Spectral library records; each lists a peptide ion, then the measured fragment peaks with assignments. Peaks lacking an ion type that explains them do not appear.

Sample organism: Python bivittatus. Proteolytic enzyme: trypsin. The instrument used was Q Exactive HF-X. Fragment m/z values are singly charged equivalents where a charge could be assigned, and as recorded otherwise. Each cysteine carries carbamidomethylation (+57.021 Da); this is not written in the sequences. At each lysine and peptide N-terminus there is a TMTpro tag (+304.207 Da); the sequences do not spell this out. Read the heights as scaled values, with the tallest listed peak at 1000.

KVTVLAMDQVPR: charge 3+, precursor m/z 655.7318
175.119	117 = y1
255.145	373 = y2-NH3
272.172	286 = y2
305.214	107 = tag ion
371.240	53 = y3
481.288	103 = y4-H2O
482.270	55 = y4-NH3
499.299	1000 = y4
614.326	66 = y5
709.521	83 = a1
737.516	194 = b1
745.366	99 = y6
808.590	79 = a2
816.403	89 = y7
836.584	150 = b2
929.486	102 = y8
937.632	273 = b3
1008.707	109 = a4
1028.554	170 = y9
1036.701	270 = b4
1129.603	340 = y10
1149.785	269 = b5
1220.823	298 = b6
1351.864	53 = b7
1466.889	407 = b8
Conf.: almost certain, 99%

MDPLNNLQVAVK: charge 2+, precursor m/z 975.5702
305.214	159 = tag ion
325.187	20 = int PLN
342.177	20 = int LNN
408.260	68 = a1
436.255	186 = b1
439.230	24 = int PLNN
451.320	582 = y1
550.389	237 = y2
551.282	1000 = b2
552.315	29 = int PLNNL
621.426	408 = y3
648.334	39 = b3
680.374	42 = int PLNNLQ
720.495	206 = y4
733.424	55 = a4
761.418	167 = b4
831.526	51 = y5-NH3
848.553	135 = y5
875.463	132 = b5
961.512	25 = a6
961.636	75 = y6
966.570	21 = p-H2O++
989.505	230 = b6
1074.595	35 = a7
1075.679	68 = y7
1102.589	169 = b7
1189.722	56 = y8
1202.650	27 = a8
1213.621	40 = b8-NH3
1230.647	210 = b8
1312.691	20 = b9-NH3
1329.716	148 = b9
1382.837	36 = y10-NH3
1399.861	269 = y10
1400.750	117 = b10
1499.822	78 = b11
1514.888	43 = y11
1950.136	724 = p
Conf.: almost certain, 99%

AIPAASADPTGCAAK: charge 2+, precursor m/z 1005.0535
305.214	125 = tag ion
348.256	92 = a1
376.251	791 = b1
451.320	298 = y1
461.341	163 = a2
489.335	917 = b2
513.230	90 = int PAASAD
522.357	140 = y2
593.394	88 = y3
629.429	20 = a4
657.424	92 = b4
728.461	78 = b5
753.424	50 = y4
810.446	122 = y5
815.493	57 = b6
911.492	37 = y6
990.534	39 = y7-H2O
1001.558	337 = b8
1008.545	1000 = y7
1123.574	116 = y8
1194.609	31 = y9
1281.640	120 = y10
1352.678	100 = y11
1416.705	33 = b12
Conf.: almost certain, 99%

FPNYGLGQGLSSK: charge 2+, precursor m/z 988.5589
212.103	58 = int PN
305.214	312 = tag ion
375.166	33 = int PNY
424.288	406 = a1
432.187	30 = int PNYG
451.320	231 = y1
452.283	1000 = b1
538.352	173 = y2
625.384	317 = y3
663.379	115 = b3
738.468	75 = y4
795.490	257 = y5
798.447	84 = a4
826.442	133 = b4
883.465	114 = b5
906.521	39 = y6-NH3
923.549	82 = y6
968.553	47 = a6
979.558	35 = p-H2O++
980.047	56 = p-NH3++
980.570	334 = y7
996.548	124 = b6
1053.569	61 = b7
1093.653	80 = y8
1150.675	204 = y9
1181.629	74 = b8
1238.649	60 = b9
1313.739	101 = y10
1323.736	27 = a10
1351.735	56 = b10
1427.780	42 = y11
1438.756	48 = b11
1506.829	34 = y12-H2O
1524.835	607 = y12
1976.111	672 = p
Conf.: almost certain, 99%